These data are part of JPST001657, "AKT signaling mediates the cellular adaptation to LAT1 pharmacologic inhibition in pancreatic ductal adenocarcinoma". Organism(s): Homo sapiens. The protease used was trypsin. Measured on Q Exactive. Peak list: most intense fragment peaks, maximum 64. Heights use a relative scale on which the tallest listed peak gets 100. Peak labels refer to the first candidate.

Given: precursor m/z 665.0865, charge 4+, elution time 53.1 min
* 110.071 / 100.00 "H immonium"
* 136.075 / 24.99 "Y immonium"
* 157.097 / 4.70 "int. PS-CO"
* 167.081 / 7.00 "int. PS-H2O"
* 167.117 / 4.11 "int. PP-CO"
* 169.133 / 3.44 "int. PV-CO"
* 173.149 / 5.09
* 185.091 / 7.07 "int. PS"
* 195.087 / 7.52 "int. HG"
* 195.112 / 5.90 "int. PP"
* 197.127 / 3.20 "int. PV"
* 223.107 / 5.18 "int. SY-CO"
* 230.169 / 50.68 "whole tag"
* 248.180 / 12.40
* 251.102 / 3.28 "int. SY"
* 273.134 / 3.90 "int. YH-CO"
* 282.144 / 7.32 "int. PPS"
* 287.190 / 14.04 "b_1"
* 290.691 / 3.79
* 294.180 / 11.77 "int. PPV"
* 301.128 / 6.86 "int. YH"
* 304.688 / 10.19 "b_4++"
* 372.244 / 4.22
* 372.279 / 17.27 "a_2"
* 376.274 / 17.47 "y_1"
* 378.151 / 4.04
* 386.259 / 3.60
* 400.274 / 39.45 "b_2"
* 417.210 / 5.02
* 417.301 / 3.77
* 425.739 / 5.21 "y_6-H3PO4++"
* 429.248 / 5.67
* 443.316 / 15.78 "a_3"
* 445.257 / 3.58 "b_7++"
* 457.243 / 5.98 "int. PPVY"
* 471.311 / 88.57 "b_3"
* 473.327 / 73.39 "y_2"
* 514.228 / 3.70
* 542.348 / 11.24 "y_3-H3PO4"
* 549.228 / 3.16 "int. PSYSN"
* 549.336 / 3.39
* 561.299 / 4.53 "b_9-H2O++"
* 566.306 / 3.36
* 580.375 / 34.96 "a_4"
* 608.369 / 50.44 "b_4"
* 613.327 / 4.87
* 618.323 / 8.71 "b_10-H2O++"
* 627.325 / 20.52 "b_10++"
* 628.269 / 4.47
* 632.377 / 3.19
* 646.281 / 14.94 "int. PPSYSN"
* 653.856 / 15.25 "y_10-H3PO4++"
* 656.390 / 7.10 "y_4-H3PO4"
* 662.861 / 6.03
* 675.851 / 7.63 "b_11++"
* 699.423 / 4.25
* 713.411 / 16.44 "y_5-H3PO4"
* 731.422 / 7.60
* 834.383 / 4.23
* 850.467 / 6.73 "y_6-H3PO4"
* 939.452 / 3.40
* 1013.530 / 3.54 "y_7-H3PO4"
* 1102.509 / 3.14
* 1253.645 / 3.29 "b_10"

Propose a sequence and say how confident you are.
(+229.16)-GLAHPPSYSNPPVYHGNS(+79.97)PK(+229.16)
Confidence: 0.99
Lower-ranked matches: none close

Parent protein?
USP6 N-terminal-like protein (USP6NL, Q92738), residues 625 to 644.